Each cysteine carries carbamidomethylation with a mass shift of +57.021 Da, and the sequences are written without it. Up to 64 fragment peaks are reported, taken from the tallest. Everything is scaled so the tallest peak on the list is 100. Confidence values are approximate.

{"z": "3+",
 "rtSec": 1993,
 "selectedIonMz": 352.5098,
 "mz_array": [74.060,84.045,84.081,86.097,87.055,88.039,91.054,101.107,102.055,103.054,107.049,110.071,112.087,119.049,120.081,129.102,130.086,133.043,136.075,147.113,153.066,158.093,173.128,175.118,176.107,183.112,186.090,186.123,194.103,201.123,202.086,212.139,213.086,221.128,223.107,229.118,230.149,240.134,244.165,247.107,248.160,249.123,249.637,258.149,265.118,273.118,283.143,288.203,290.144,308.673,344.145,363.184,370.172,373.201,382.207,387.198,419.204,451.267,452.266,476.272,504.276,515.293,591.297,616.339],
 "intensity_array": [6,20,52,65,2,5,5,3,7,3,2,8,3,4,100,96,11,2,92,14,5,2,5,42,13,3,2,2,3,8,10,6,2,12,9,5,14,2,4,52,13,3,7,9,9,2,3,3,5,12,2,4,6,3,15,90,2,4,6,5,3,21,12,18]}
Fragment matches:
ion	m/z
y1	175.118
y2	290.144
y3	387.198
y3²⁺	194.103
y4	515.293
y4²⁺	258.149
y5	616.339
y5²⁺	308.673
y6²⁺	382.207
y1-NH3	158.093
y2-NH3	273.118
y3-NH3	370.172
y4-NH3²⁺	249.637
y6-H2O²⁺	373.201
a1	102.055
a2	265.118
int(TK-H2O)	212.139
int(PD)	213.086
int(FT-CO)	221.128
int(TK)	230.149
int(FT)	249.123
imm T	74.060
imm E-H2O	84.045
imm K-NH3	84.081
imm D	88.039
imm K	101.107
imm R-NH3	112.087
imm F	120.081
imm Y	136.075
Peptide matches:
1. EYFTKPDR - 99%
PTMs: none; Molecular formula: C48H70N12O15; Calculated mass: 1054.5084 Da; Species: Mytilus edulis; Neutral mass: 1054.508 Da

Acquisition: Species sampled: Mytilus edulis. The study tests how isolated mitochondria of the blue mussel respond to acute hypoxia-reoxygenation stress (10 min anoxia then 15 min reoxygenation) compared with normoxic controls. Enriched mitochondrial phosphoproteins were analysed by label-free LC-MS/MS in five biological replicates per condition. Enzymatic digestion was performed using trypsin. The spectra were recorded on Q Exactive.